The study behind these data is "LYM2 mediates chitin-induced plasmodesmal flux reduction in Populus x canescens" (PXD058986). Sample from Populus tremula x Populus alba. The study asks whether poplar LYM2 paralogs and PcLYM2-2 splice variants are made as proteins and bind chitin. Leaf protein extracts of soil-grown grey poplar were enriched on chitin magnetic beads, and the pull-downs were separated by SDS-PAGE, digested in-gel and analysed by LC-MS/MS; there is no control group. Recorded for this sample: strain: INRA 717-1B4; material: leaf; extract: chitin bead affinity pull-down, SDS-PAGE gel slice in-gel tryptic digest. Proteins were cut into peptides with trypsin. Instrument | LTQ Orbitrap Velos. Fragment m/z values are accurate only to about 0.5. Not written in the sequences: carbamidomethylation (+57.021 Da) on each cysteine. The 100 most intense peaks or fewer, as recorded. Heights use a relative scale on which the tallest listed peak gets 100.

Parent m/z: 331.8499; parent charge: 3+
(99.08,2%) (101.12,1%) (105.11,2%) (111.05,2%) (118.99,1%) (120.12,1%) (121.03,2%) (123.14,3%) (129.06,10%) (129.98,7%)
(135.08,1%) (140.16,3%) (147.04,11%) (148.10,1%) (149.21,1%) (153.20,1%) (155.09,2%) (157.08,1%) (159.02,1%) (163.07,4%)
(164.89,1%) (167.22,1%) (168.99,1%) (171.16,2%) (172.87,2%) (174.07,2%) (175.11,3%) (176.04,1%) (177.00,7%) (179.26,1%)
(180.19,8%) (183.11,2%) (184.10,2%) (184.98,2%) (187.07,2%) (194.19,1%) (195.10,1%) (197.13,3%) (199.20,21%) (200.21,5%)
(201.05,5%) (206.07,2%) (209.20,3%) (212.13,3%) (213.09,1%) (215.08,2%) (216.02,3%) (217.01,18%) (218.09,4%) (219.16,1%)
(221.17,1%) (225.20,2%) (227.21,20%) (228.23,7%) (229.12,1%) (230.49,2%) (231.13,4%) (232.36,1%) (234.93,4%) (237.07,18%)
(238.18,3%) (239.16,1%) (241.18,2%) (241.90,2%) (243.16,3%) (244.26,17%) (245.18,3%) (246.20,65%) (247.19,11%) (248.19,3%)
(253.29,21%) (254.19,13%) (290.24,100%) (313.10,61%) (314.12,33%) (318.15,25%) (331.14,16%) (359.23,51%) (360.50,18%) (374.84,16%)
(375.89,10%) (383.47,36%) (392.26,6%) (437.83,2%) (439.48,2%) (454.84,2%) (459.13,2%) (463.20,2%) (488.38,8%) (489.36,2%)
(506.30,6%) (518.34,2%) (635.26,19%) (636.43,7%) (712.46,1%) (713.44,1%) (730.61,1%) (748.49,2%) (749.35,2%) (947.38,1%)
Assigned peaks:
y1	147.04
y2	246.20
y4	506.30
b2	231.13
b6	748.49
b6(2+)	374.84
y1-H2O	129.06
b5(2+) or y5(2+)	318.15
y3 or b3	359.23
b5 or y5	635.26
Best hit: ETKEM[+15.9949]LVK [0.60]; SRFDEIVK [0.20]; something unlisted [0.20]
More than one sequence is compatible with the scan.